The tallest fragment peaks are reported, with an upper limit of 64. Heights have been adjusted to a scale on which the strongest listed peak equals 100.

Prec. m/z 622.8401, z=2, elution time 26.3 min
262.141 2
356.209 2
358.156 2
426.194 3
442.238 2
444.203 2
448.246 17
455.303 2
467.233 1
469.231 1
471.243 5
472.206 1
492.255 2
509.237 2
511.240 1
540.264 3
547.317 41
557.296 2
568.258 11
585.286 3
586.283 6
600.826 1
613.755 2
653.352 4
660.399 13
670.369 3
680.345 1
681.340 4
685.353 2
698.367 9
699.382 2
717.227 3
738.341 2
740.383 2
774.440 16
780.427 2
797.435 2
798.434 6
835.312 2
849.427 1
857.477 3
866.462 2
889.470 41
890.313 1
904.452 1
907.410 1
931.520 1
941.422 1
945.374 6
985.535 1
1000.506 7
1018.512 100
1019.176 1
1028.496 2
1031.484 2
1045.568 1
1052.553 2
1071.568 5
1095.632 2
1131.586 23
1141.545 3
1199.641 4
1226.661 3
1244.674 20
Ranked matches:
* LIEDNIVSVSR (0.99)
Modified residues: none; Monoisotopic mass: 1243.6772 Da; Intensity explained: 77%
Annotation: b3 356.209, internal IED 358.156, y4 448.246, b4 471.243, y5 547.317, y10-H2O++ 557.296, b5-NH3 568.258, b5 585.286, y6 660.399, a6 670.369, b6-NH3 681.340, b6 698.367, y7 774.440, b7 797.435, b8-H2O 866.462, y8 889.470, y9-H2O 1000.506, y9 1018.512, b10-H2O 1052.553, y10 1131.586, precursor 1244.674

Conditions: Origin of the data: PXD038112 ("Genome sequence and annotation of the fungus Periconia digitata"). Sampled organism(s): Periconia digitata. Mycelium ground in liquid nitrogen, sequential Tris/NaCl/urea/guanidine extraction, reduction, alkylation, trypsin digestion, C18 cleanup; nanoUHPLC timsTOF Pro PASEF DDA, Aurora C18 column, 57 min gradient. Experimental condition: strain: Y3 (CNCM I-4278); material: mycelium. Proteolysis was carried out with trypsin. Acquisition was done on timsTOF Pro.